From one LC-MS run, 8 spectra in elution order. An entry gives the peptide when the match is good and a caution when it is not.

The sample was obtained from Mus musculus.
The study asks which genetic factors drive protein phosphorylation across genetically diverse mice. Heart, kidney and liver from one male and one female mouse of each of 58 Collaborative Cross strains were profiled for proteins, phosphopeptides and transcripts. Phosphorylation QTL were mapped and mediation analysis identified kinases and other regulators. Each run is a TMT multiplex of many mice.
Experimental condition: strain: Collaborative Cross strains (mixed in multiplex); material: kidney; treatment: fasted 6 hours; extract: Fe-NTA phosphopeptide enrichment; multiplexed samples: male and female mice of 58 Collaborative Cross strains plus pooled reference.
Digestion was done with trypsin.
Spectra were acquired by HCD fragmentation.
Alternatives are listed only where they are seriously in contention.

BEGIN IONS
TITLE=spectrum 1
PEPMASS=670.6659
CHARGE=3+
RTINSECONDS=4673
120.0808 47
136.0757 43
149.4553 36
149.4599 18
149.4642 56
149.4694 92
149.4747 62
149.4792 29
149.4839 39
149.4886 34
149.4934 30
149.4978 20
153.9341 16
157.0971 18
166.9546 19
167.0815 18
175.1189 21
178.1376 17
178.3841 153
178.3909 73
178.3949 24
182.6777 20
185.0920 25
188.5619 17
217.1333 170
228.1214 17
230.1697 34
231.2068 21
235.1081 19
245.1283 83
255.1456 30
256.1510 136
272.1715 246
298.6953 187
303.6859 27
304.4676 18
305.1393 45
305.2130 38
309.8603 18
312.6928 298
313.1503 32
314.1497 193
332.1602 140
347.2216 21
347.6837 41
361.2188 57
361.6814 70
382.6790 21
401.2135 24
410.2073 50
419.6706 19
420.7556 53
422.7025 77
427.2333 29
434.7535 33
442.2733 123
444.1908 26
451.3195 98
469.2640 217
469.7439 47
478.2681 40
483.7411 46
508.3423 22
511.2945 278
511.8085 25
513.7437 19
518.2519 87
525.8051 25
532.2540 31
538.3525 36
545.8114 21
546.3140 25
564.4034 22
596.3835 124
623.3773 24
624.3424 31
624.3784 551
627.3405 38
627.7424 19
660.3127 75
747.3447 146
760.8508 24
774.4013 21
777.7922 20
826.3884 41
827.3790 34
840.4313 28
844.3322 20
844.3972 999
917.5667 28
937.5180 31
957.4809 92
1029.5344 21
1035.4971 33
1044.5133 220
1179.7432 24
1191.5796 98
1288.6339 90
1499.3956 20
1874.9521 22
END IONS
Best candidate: [+304.2071]-HS[+79.9663]LPFSLPSQMEPR, probability 99%
Monoisotopic mass: 2008.9766 Da | Protein: E3 ubiquitin-protein ligase CBL (Cbl, P22682) | Measured neutral mass: 2008.976 Da | Residues whose order the peaks leave open: none
Assigned peaks: 844.3972 y7, 624.3784 b3-H3PO4, 312.6928 b3-H3PO4(2+), 511.2945 b2-H3PO4, 272.1715 y2, 1044.5133 y9, 314.1497 int PFS-H2O, 217.1333 int PF-CO, 747.3447 y6, 332.1602 int PFS, 256.1510 b2-H3PO4(2+), 442.2733 b1, 1191.5796 y10, 957.4809 y8, 1288.6339 y11, 518.2519 b6-H2O(2+), 245.1283 int PF, 422.7025 y7(2+), 660.3127 y5, 361.6814 b3(2+), 361.2188 b4-H3PO4(2+), 410.2073 b4(2+), 120.0808 Imm-F, 483.7411 b5(2+), 305.1393 b2(2+), 826.3884 y7-H2O, 478.2681 b6-H3PO4(2+), 305.2130 tag ion, 827.3790 y7-H2O+i, 434.7535 b5-H3PO4(2+), 1035.4971 b6-H2O, 313.1503 int PSQ, 532.2540 y4, 255.1456 y2-NH3, 444.1908 int PSQM, 185.0920 int PS, 401.2135 y3, 175.1189 y1, 235.1081 int FS, 157.0971 int PS-CO, 167.0815 int PS-H2O

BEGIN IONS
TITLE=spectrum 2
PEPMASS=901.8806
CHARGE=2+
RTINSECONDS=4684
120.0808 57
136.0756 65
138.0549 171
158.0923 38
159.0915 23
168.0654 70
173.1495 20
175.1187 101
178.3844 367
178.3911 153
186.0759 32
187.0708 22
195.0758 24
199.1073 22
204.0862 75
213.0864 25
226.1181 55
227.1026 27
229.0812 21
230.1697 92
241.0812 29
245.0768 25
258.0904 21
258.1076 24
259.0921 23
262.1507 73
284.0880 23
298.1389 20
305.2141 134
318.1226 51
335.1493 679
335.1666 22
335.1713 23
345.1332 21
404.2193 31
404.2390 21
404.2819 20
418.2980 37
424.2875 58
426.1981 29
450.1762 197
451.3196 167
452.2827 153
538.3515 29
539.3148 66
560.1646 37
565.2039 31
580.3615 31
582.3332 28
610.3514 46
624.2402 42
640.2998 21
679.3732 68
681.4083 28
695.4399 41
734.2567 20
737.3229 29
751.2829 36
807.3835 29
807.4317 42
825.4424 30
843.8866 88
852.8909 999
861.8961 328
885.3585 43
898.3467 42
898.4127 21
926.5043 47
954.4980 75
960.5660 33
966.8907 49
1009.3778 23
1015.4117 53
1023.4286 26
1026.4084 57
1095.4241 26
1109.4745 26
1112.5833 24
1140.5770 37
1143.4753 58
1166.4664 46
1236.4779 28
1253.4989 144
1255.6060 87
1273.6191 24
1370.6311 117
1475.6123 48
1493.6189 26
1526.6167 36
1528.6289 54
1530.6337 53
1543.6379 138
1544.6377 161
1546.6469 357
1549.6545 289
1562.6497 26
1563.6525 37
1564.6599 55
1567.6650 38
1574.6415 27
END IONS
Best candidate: [+304.2071]-FSAS[+79.9663]QFWDDC[+57.0215]R, probability 99%
Monoisotopic mass: 1801.7456 Da | Protein: Long-chain fatty acid transport protein 2 (Slc27a2, O35488) | Measured neutral mass: 1801.747 Da | Residues whose order the peaks leave open: none
Assigned peaks: 852.8909 p-H3PO4(2+), 335.1493 y2, 450.1762 y3, 452.2827 b1, 1253.4989 y10-H3PO4, 305.2141 tag ion, 1370.6311 b9-H3PO4, 175.1187 y1, 1255.6060 b8-H3PO4, 954.4980 b6-H3PO4, 679.3732 b4-H3PO4, 539.3148 b2, 424.2875 a1, 120.0808 Imm-F, 1026.4084 y7, 318.1226 y2-NH3, 610.3514 b3, 1166.4664 y9-H3PO4, 898.3467 y6, 807.4317 b5-H3PO4, 158.0923 y1-NH3, 1140.5770 b7-H3PO4, 751.2829 y5, 565.2039 y4, 1095.4241 y8-H3PO4, 159.0915 Imm-W, 1009.3778 y7-NH3, 734.2567 y5-NH3

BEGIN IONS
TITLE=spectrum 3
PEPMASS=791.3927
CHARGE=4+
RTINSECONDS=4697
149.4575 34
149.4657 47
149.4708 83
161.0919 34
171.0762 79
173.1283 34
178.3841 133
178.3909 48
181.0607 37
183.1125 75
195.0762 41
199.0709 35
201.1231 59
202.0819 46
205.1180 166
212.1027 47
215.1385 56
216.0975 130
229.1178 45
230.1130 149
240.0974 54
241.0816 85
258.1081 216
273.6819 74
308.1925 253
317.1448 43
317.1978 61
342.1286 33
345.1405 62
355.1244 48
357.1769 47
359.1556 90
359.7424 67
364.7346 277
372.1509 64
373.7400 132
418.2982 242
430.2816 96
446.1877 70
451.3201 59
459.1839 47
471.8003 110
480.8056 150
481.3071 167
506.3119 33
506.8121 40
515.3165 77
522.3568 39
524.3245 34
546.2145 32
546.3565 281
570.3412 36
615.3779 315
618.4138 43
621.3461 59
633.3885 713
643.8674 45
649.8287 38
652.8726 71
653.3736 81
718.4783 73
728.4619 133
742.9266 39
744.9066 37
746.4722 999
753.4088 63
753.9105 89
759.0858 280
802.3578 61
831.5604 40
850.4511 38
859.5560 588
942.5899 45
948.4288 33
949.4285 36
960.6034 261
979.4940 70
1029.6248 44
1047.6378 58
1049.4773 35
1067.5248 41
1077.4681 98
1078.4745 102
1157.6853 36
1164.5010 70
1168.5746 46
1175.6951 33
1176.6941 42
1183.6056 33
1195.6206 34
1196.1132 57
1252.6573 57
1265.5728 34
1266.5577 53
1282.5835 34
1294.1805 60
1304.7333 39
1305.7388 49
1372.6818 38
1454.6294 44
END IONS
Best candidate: [+304.2071]-LQSLLTSQENSSTTS[+79.9663]PARNSLTQEVS, probability 30%; [+304.2071]-LQSLLTSQENSSTTSPARNS[+79.9663]LTQEVS, probability 25%; [+304.2071]-LQSLLTSQENSSTTSPARNSLT[+79.9663]QEVS, probability 20%; [+304.2071]-LQSLLTSQENSS[+79.9663]TTSPARNSLTQEVS, probability 5%
The doubt is over which residue is modified.
Measured neutral mass: 3161.542 Da
Assigned peaks for the first candidate: 746.4722 b4, 633.3885 b3, 859.5560 b5, 615.3779 b3-H2O, 546.3565 b2, 960.6034 b6, 418.2982 b1, 258.1081 int QE, 205.1180 y2, 230.1130 int TQ, 728.4619 b4-H2O, 216.0975 int QS, 359.1556 int TQE, 183.1125 int SL-H2O, 718.4783 a4, 446.1877 int TSQE, 372.1509 int QEN, 345.1405 int SQE, 201.1231 int SL, 1047.6378 b7, 215.1385 int LT, 240.0974 int QE-H2O, 1305.7388 b9+i, 459.1839 int SQEN, 212.1027 int TQ-H2O, 357.1769 int QEV, 202.0819 int NS, 229.1178 int EV, 942.5899 b6-H2O, 1029.6248 b7-H2O, 317.1448 int TSQ, 1176.6941 b8+i, 831.5604 a5, 1304.7333 b9, 1157.6853 b8-H2O, 173.1283 int SL-CO, 1175.6951 b8, 1183.6056 y11-H2O

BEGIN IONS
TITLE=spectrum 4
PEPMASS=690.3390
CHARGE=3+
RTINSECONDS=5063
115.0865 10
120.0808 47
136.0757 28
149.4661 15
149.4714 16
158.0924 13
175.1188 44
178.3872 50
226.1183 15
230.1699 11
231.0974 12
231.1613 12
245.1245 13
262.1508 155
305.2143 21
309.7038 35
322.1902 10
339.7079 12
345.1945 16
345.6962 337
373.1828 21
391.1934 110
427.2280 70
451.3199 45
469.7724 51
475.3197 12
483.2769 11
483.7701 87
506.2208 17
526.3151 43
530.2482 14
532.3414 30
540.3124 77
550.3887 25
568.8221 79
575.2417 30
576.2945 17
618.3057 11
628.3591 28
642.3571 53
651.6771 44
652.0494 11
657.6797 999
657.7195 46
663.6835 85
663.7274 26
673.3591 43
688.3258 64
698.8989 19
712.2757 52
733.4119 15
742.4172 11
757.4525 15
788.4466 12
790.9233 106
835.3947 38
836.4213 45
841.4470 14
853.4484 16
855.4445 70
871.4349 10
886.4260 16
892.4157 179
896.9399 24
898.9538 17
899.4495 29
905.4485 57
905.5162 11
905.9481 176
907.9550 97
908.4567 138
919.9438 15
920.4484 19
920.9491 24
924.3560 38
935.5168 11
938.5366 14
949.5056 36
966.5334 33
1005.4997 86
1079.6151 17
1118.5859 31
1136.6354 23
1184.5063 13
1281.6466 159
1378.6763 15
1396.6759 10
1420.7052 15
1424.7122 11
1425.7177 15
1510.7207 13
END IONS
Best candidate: [+304.2071]-RNDYLLGFLS[+79.9663]DESR, probability 99%
Monoisotopic mass: 2067.9951 Da | Protein: Secreted phosphoprotein 24 (Spp2, Q8K1I3) | Measured neutral mass: 2067.995 Da | Residues whose order the peaks leave open: N2-D3
Assigned peaks: 657.6797 p-H3PO4(3+), 345.6962 b3(2+), 892.4157 y8-H3PO4, 1281.6466 y11-H3PO4, 262.1508 y2, 391.1934 y3, 790.9233 b11-H3PO4(2+), 483.7701 b5(2+), 1005.4997 y9-H3PO4, 568.8221 b7(2+), 540.3124 b6(2+), 427.2280 b4(2+), 855.4445 b12-H3PO4(2+), 688.3258 y6-H3PO4, 642.3571 b8(2+), 120.0808 Imm-F, 836.4213 b4-NH3, 175.1188 y1, 673.3591 b3-NH3, 835.3947 y7-H3PO4, 949.5056 b5-NH3, 966.5334 b5, 575.2417 y5-H3PO4, 899.4495 b13-H3PO4(2+)+i, 136.0757 Imm-Y, 1136.6354 b7, 373.1828 y3-H2O, 305.2143 tag ion, 698.8989 b9(2+), 506.2208 y4, 1079.6151 b6, 898.9538 b13-H3PO4(2+), 853.4484 b4, 733.4119 b10-H3PO4(2+), 938.5366 a5, 158.0924 y1-NH3, 1510.7207 y13-H3PO4, 245.1245 y2-NH3, 231.1613 b1(2+), 1396.6759 y12-H3PO4

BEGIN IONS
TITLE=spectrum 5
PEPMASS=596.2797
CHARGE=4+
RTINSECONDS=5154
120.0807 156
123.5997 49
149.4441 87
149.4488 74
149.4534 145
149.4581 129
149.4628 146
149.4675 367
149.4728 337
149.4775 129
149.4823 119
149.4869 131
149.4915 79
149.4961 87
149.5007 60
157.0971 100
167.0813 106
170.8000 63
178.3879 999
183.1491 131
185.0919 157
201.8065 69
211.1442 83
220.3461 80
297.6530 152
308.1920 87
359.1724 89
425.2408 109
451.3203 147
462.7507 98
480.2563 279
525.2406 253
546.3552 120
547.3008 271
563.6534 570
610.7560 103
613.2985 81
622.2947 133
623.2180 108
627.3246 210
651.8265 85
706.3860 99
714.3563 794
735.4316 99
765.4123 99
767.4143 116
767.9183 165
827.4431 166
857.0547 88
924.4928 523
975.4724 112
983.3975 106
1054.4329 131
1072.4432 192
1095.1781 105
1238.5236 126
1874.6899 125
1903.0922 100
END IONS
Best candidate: [+42.0106]-AGRES[+79.9663]PPPSAPSMAPISFGFTR, probability 90%
Monoisotopic mass: 2381.0875 Da | Protein: G-patch domain and KOW motifs-containing protein (Gpkow, Q56A08) | Measured neutral mass: 2381.090 Da | Residues whose order the peaks leave open: A1-S5, P6-A10, P11-A14, G19-R22
Assigned peaks: 714.3563 y6, 924.4928 y8, 480.2563 y4, 525.2406 b5-H3PO4, 627.3246 y5, 1072.4432 b10, 827.4431 y7, 120.0807 Imm-F, 622.2947 b6-H3PO4, 1054.4329 b10-H2O, 1238.5236 b12-H2O, 623.2180 b5, 983.3975 b9-H2O, 462.7507 y8(2+)

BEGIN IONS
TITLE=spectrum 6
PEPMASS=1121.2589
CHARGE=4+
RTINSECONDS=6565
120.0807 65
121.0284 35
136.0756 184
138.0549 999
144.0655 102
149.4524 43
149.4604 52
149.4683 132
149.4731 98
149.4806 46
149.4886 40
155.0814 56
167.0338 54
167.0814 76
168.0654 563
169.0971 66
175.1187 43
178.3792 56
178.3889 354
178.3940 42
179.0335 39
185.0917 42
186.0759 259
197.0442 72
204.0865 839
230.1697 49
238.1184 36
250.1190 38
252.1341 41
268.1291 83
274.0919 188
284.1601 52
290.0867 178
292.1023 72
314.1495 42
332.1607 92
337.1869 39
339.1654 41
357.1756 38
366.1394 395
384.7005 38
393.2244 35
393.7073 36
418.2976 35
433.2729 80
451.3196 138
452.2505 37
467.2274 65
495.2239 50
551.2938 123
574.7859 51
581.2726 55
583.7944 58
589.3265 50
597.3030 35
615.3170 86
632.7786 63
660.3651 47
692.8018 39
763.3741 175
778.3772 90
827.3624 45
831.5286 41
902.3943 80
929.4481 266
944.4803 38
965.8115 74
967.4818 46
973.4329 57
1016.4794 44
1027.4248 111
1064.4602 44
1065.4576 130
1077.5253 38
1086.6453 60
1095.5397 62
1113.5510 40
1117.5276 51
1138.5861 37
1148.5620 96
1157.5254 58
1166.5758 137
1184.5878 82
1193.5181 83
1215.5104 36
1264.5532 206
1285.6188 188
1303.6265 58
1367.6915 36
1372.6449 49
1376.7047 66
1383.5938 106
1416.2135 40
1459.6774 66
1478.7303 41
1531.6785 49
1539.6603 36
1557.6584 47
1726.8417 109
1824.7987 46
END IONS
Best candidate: [+304.2071]-QS[+79.9663]SASGYQAPSTPSFPVSPAYYPGLSSPATSPS[+79.9663]PDSAAFR, probability 45%; [+304.2071]-QSS[+79.9663]ASGYQAPSTPSFPVSPAYYPGLSSPATSPS[+79.9663]PDSAAFR, probability 35%; [+304.2071]-QSSAS[+79.9663]GYQAPSTPSFPVSPAYYPGLSSPATSPS[+79.9663]PDSAAFR, probability 5%
The doubt is over which residue is modified.
Protein: Tensin-1 (Tns1, E9Q0S6) | Measured neutral mass: 4481.006 Da
Assigned peaks for the first candidate: 929.4481 y9-H3PO4, 1264.5532 b9, 1285.6188 y13-H3PO4, 136.0756 Imm-Y, 763.3741 y7, 1166.5758 b9-H3PO4, 1065.4576 b7, 551.2938 y5, 1027.4248 y9, 1726.8417 y18-H3PO4, 1383.5938 y13, 332.1607 int PSF, 615.3170 int PSFPVS, 1193.5181 b8, 433.2729 b1, 902.3943 b6, 1459.6774 y15-H3PO4, 120.0807 Imm-F, 1095.5397 b8-H3PO4, 284.1601 int PVS, 1117.5276 y11-H3PO4, 589.3265 b3-H3PO4, 495.2239 int PAYY, 1372.6449 y14-H3PO4, 1531.6785 b12-H2O, 660.3651 b4-H3PO4, 1557.6584 y15, 967.4818 b7-H3PO4, 827.3624 b5-H2O, 1016.4794 y10-H3PO4, 175.1187 y1, 314.1495 int PSF-H2O, 357.1756 int APST, 452.2505 int PVSPA, 1539.6603 y15-H2O, 1215.5104 y11, 393.2244 y3

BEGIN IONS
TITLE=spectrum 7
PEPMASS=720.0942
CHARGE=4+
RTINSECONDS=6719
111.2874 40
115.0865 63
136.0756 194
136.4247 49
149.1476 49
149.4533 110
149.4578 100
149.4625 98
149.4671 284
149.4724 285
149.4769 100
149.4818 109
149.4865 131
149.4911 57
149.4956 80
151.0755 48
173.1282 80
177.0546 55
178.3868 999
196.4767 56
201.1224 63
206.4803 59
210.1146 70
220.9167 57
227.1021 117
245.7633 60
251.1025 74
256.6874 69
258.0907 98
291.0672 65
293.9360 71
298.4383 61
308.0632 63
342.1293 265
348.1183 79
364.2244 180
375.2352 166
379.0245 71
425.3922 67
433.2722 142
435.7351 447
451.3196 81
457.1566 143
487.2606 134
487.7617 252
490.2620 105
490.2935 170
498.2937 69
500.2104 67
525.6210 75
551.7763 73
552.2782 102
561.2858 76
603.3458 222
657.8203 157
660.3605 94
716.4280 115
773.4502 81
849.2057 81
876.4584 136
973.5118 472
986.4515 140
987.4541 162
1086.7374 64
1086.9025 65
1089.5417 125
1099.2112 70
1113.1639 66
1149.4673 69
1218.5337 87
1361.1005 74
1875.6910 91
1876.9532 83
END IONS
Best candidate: [+304.2071]-GAGTS[+79.9663]LDYSLVDPEDPC[+57.0215]ILDISR, probability 45%; [+304.2071]-GAGT[+79.9663]SLDYSLVDPEDPC[+57.0215]ILDISR, probability 40%; [+304.2071]-GAGTSLDY[+79.9663]SLVDPEDPC[+57.0215]ILDISR, probability 10%
The doubt is over which residue is modified.
Protein: Kelch domain-containing protein 7A (Klhdc7a, A2APT9) | Measured neutral mass: 2876.348 Da
Assigned peaks for the first candidate: 973.5118 y8, 342.1293 int DPE, 603.3458 y5, 136.0756 Imm-Y, 490.2935 b3, 375.2352 y3, 987.4541 b7+i, 657.8203 y11(2+), 457.1566 int DPED, 433.2722 b2, 986.4515 b7, 876.4584 y7, 487.2606 y8(2+), 716.4280 y6, 490.2620 y4, 660.3605 b5-H3PO4, 1218.5337 b9-H2O, 773.4502 b6-H3PO4

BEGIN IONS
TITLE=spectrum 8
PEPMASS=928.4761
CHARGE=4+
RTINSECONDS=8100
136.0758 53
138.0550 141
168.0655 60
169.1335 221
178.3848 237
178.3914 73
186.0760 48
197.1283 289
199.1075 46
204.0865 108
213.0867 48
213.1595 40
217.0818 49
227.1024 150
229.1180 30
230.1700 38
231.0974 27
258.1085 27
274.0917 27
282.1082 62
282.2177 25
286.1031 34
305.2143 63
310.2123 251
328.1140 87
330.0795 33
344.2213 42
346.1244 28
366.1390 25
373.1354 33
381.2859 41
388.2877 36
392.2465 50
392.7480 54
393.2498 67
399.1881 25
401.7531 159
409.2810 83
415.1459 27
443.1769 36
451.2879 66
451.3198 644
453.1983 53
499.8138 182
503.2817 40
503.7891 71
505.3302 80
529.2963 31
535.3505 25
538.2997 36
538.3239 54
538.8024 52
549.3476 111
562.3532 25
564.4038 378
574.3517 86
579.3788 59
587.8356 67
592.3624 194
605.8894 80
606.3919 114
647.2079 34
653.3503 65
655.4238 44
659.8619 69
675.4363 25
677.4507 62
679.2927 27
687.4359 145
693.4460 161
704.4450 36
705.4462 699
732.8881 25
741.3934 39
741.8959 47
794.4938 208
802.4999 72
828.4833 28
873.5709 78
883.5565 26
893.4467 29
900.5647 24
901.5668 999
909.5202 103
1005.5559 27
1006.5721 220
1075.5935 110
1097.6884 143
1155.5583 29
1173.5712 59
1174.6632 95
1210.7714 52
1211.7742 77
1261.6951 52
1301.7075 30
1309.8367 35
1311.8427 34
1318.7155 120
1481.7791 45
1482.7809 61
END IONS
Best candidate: [+304.2071]-SISLPVPVLVEDTSSSSEYGSVS[+79.9663]PDTELK[+304.2071], probability 99%
Monoisotopic mass: 3709.8724 Da | Protein: Mitogen-activated protein kinase kinase kinase 5 (Map3k5, O35099) | Measured neutral mass: 3709.875 Da | Residues whose order the peaks leave open: P7-V8, E11-V22
Assigned peaks: 901.5668 b6, 705.4462 b4, 451.3198 y1, 564.4038 y2, 197.1283 int PV, 310.2123 int LPV, 169.1335 int PV-CO, 1006.5721 y6, 794.4938 y4, 592.3624 b3, 693.4460 y3, 687.4359 b4-H2O, 1097.6884 b8, 1318.7155 y10-H3PO4, 1075.5935 y7-H3PO4, 909.5202 y5, 1174.6632 y8-H3PO4, 328.1140 int EDT-H2O, 574.3517 b3-H2O, 409.2810 int VPVL, 505.3302 b2, 873.5709 a6, 1211.7742 b9+i, 802.4999 b5, 503.7891 y6(2+), 659.8619 y10-H3PO4(2+), 393.2498 int PVPV, 587.8356 y8-H3PO4(2+), 653.3503 int PVLVED, 305.2143 tag ion, 677.4507 a4, 1482.7809 y11-H3PO4+i, 1173.5712 y7, 538.3239 int PVLVE, 136.0758 Imm-Y, 1261.6951 y9-H3PO4, 1210.7714 b9, 392.2465 b1, 217.0818 int DT, 213.0867 int PD, 741.8959 y11-H3PO4(2+)+i, 1481.7791 y11-H3PO4, 213.1595 int VL, 741.3934 y11-H3PO4(2+), 538.2997 y7-H3PO4(2+), 443.1769 int PDTE, 1309.8367 b10, 229.1180 int VE, 1155.5583 y7-H2O, 346.1244 int EDT, 231.0974 int TE, 883.5565 b6-H2O, 675.4363 y3-H2O